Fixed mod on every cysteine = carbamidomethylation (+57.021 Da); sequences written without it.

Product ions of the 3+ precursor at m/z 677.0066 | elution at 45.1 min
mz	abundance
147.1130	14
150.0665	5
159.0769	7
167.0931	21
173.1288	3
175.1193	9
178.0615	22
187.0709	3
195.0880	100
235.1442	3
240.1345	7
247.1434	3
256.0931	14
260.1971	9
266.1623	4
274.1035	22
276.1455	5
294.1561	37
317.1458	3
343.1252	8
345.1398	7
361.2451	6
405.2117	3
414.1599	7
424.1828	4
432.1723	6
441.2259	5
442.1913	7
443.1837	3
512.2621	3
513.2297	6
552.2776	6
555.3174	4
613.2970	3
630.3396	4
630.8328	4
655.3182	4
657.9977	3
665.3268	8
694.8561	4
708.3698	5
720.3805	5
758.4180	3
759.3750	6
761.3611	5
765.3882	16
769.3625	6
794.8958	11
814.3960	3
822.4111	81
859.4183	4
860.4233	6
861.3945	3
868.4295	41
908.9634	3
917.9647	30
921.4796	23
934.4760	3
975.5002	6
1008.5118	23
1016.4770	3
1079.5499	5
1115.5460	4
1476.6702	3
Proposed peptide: GHVFAEEQRPGTPMMTLK
Est. probability: 99%
Competing matches: none in contention
Chemical formula: C88H141N25O26S2; Calculated monoisotopic mass: 2027.9921 Da; Error: +2.9 ppm; Explained intensity: 49%; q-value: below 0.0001; Source protein: EF2, translation elongation factor 2 (EF2, D7FZQ6); Precursor neutral mass: 2027.998 Da; Residues whose order the peaks leave open: Q8-R9, P10-T12, P13-M14
Fragment assignments: 147.1130 = y(1) | 159.0769 = int. GT | 167.0931 = a(2) | 195.0880 = b(2) | 247.1434 = int. VF | 260.1971 = y(2) | 266.1623 = a(3) | 276.1455 = b(3)-18 | 294.1561 = b(3) | 361.2451 = y(3) | 441.2259 = b(4) | 512.2621 = b(5) | 630.3396 = y(11)(2+) | 655.3182 = b(12)(2+) | 657.9977 = y(17)(3+) | 694.8561 = y(12)(2+) | 720.3805 = y(6) | 759.3750 = y(13)(2+) | 769.3625 = b(14)(2+) | 794.8958 = y(14)(2+) | 859.4183 = y(15)-18(2+) | 868.4295 = y(15)(2+) | 908.9634 = y(16)-18(2+) | 917.9647 = y(16)(2+) | 975.5002 = y(9)

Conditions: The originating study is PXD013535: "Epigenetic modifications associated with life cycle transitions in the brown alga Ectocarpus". Sample: Ectocarpus siliculosus. Conditions of this sample: strain: Ec32; material: histones from isolated nuclei; extract: acid-extracted histones, SDS-PAGE gel band, protease digest. Proteins were cut into peptides with trypsin. The spectra come from Q Exactive HF-X, and fragmentation was by HCD.